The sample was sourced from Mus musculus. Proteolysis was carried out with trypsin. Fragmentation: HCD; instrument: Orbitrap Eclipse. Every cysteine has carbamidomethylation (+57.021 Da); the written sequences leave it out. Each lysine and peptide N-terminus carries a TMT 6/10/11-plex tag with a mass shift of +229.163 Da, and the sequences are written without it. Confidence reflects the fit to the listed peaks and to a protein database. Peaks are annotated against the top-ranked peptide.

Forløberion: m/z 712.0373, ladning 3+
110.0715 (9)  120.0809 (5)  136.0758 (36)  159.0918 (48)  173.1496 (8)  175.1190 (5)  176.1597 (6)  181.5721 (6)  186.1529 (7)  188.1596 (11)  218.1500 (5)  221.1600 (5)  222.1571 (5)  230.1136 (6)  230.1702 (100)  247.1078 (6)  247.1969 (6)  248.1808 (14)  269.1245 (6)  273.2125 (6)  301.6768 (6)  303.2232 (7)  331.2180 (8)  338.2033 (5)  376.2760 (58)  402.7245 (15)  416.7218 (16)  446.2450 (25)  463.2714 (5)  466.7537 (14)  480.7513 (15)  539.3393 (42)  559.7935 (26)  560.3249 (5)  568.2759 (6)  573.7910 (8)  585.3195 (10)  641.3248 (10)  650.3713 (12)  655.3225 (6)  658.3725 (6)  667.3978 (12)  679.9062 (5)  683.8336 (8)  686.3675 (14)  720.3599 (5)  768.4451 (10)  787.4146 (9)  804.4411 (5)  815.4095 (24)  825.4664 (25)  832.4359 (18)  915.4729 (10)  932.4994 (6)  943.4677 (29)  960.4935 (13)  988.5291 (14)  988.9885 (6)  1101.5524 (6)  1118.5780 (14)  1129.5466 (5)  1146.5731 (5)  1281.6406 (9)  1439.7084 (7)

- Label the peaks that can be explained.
  - y1 +K, 376.28
- y2 +Y, 539.34
- y3 +Q, 667.40
- y4 +T, 768.45
- y5 +G, 825.47
- y6 +Y, 988.53
- b1 +T, 331.22
- b2 +D, 446.25
- b3^2+ +R, 301.68
- b5 +TE, 832.44
- b5^2+, 416.72
- b6 +Q, 960.49
- b6^2+, 480.75
- b7 +W, 1146.57
- b7^2+, 573.79
- b8^2+ +Y, 655.32
- b9^2+ +G, 683.83
- y3-NH3, 650.37
- b3-NH3, 585.32
- b4-NH3, 686.37
- b5-NH3, 815.41
- b6-NH3, 943.47
- b7-NH3, 1129.55
- a1, 303.22
- a5, 804.44
- a6, 932.50
- a7, 1118.58
- internal-TQ, 230.11
- imm Y, 136.08
- imm W, 159.09
- whole tag, 230.17

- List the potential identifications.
  TDRTEQWYGTQYK [0.99]

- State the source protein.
  Insulin-degrading enzyme (Ide, Q9JHR7), residues 489 to 501.

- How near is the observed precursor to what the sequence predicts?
  From the calculated m/z, 712.0372, an error of +0.2 ppm follows.

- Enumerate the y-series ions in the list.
  y1, y2, y3, y4, y5 and y6.